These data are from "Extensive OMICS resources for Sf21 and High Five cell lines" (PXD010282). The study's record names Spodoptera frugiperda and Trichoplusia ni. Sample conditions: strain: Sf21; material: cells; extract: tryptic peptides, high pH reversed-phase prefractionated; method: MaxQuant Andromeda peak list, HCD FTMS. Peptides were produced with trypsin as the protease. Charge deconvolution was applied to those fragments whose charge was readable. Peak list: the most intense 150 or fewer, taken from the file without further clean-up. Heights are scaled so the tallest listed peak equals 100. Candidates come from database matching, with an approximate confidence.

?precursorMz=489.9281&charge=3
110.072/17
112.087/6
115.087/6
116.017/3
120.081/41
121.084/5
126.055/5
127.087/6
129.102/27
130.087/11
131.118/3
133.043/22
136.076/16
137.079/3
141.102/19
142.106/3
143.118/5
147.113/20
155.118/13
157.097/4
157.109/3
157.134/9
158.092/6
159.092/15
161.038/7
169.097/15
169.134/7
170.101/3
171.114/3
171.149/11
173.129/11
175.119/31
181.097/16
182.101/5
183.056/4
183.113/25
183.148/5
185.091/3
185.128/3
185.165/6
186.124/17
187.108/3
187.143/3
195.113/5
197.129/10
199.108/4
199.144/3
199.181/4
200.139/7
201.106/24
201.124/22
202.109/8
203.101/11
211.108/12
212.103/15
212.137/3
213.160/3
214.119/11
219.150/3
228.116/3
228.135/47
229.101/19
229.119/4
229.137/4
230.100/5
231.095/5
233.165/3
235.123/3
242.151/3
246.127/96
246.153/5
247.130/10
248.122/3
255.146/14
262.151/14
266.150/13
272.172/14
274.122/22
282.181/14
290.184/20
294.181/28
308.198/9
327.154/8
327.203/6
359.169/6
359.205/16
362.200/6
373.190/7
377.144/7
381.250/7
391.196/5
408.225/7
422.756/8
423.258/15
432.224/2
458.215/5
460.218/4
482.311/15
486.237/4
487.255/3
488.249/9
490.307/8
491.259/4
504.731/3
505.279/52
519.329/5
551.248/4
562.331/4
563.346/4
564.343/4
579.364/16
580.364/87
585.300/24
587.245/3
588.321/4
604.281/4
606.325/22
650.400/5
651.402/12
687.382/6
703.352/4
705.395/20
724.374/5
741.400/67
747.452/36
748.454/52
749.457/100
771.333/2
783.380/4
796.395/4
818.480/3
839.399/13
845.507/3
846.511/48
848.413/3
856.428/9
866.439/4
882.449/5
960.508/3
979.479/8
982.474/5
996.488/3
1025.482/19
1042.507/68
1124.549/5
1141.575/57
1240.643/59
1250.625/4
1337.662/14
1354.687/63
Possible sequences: {"INVVWDRPESPR": "99%"}
Elemental formula: C65H102N20O19
Mass error: -0.4 ppm
Intensity explained: 29%
Bonds covered: 11 of 11
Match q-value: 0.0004
Precursor neutral mass: 1466.762 Da
Stretches of unproven order: none
Assigned peaks: 112.087 -> R-NH3 immonium, 157.109 -> y1-H2O, 158.092 -> y1-NH3, 159.092 -> W immonium, 175.119 -> y1, 200.139 -> a2, 211.108 -> b2-NH3, 228.135 -> b2, 229.137 -> b2 isotope, 255.146 -> y2-NH3, 272.172 -> y2, 327.203 -> b3, 359.205 -> y3, 362.200 -> y6-H2O++, 458.215 -> internal WDR, 488.249 -> y4, 585.300 -> y5, 724.374 -> y6-NH3, 741.400 -> y6, 839.399 -> y7-NH3, 856.428 -> y7, 1025.482 -> y8-NH3, 1042.507 -> y8, 1124.549 -> y9-NH3, 1141.575 -> y9, 1240.643 -> y10, 1337.662 -> y11-NH3, 1354.687 -> y11